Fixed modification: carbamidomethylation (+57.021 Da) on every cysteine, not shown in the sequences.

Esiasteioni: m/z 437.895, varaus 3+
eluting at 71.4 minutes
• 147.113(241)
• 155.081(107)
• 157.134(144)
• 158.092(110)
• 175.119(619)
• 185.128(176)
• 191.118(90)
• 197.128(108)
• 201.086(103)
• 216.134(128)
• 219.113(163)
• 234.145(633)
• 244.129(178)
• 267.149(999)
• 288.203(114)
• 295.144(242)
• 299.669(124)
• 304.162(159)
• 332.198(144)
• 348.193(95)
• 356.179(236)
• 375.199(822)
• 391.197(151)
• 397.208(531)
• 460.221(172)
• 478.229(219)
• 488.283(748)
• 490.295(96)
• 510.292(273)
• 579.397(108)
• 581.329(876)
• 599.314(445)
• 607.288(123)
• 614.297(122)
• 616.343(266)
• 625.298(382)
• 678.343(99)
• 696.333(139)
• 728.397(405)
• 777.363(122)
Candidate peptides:
#1 KDFSFAQLAER (confidence 0.99)
Mods: none
Molecular formula: C59H90N16O18
Calculated mass: 1310.6619 Da
Explained intensity: 50%
Bond coverage: 9 of 10
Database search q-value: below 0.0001
Protein: DUF6471 domain-containing protein (Rmet_5461, Q1LC06)
Position in protein: 13-23
Protein's organism: Cupriavidus metallidurans
Ion assignments: 157.134 internal-LA-28, 158.092 y1-17, 175.119 y1, 185.128 internal-LA, 191.118 internal-FA-28, 201.086 internal-AE, 216.134 a2, 219.113 internal-FA, 244.129 b2, 299.669 y5-18^2, 304.162 y2, 375.199 y3, 391.197 b3, 460.221 b4-18, 478.229 b4, 488.283 y4, 599.314 y5-17, 607.288 b5-18, 616.343 y5, 625.298 b5, 696.333 b6
Probable co-eluting peptide: FFALYSK/2 at m/z 438.24, with 147.113 y1, 234.145 y2, 295.144 b2, 397.208 y3, 510.292 y4, 581.329 y5, 728.397 y6

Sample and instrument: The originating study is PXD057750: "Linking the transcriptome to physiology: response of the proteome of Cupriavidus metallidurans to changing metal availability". The sample material stems from Cupriavidus metallidurans CH34. The sample: medium: Tris-buffered mineral salt medium with sodium gluconate. Cleavage enzyme: trypsin. MS instrument: Orbitrap Exploris 480 | fragmentation: HCD.